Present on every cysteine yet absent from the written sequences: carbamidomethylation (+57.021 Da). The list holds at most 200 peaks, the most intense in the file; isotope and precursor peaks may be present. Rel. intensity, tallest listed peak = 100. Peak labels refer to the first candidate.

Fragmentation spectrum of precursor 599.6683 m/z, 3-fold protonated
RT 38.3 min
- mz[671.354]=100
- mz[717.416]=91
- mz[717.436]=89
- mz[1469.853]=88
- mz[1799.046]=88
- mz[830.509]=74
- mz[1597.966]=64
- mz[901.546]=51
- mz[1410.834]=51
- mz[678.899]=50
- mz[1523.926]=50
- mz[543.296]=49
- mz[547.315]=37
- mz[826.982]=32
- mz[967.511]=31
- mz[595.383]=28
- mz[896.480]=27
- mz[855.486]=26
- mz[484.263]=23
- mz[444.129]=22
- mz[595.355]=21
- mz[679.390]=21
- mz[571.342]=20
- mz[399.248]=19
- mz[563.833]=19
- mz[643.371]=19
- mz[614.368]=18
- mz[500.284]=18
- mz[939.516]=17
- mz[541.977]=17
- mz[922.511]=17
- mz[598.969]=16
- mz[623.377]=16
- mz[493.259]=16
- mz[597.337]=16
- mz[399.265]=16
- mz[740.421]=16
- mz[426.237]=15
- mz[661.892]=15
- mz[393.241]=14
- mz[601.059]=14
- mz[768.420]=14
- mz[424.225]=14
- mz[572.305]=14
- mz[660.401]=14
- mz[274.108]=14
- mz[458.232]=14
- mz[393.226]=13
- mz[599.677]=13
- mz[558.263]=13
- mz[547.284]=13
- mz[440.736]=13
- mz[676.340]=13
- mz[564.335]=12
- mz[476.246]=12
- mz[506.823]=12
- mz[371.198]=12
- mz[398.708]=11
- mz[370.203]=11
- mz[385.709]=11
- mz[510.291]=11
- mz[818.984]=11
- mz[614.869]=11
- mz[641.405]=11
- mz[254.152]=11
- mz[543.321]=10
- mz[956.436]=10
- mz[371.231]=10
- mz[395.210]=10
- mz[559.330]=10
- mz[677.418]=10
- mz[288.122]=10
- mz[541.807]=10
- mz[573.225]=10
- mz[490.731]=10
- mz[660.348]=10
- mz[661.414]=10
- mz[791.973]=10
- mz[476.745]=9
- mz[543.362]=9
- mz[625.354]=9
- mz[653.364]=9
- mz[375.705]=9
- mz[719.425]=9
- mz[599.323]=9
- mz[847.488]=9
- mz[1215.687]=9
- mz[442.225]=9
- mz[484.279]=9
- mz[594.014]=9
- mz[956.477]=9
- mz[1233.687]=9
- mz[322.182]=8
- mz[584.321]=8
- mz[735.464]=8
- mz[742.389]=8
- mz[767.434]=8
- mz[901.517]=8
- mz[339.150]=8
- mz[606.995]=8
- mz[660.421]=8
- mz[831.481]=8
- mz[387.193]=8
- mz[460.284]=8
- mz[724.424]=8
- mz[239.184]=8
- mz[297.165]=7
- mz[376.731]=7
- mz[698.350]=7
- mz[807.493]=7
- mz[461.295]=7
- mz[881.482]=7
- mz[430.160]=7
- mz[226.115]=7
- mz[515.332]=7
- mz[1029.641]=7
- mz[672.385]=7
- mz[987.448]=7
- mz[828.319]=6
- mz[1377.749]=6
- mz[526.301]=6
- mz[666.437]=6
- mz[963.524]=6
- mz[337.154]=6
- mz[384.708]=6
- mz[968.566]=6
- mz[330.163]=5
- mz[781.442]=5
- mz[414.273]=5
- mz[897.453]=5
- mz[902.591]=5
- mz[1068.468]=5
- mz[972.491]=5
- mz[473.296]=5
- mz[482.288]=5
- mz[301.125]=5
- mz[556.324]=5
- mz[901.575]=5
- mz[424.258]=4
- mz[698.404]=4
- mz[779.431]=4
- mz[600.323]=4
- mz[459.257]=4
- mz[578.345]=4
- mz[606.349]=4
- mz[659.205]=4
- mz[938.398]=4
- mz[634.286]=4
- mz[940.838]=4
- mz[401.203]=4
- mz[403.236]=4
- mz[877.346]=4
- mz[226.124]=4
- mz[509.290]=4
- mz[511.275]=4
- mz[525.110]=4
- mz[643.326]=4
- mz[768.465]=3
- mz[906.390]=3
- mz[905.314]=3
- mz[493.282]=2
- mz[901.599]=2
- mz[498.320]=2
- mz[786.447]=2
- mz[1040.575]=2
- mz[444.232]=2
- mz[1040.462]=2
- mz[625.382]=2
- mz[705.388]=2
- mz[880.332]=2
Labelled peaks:
y4 460.284
y5 547.315
y6 660.401
y7 717.416
y8 830.509
y9 901.546
y11^2+ 563.833
y13 1410.834
y14 1523.926
y15^2+ 826.982
y16^2+ 855.486
b3 274.108
b4 387.193
b5 543.296
b6 671.354
b7 768.420
b7^2+ 384.708
b8 896.480
b9 967.511
b9^2+ 484.263
y3-H2O 371.231
y6-NH3 643.371
b7-H2O^2+ 375.705
b12-NH3 1233.687
a9 939.516
parent^3+ 599.677
internal-SAE 288.122
y11^2+ iso1 564.335
Match: SGELRQPQALGISAELK
Match probability: 99%
Mods: none | Molecular formula: C77H133N23O26 | Monoisotopic mass: 1795.9792 Da | Precursor mass error: +2.1 ppm | Species: Arabidopsis thaliana | Measured neutral mass: 1795.983 Da | Residues the ladder does not order: A14-K17

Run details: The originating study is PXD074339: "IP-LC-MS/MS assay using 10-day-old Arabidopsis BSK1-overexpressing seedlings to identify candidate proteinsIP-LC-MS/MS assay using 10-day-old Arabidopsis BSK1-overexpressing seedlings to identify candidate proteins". The sample was taken from Arabidopsis thaliana. The sample: material: seedlings; time: 10 days; extract: anti-GFP immunoprecipitation. Digested with trypsin. Acquisition: CID on timsTOF Pro.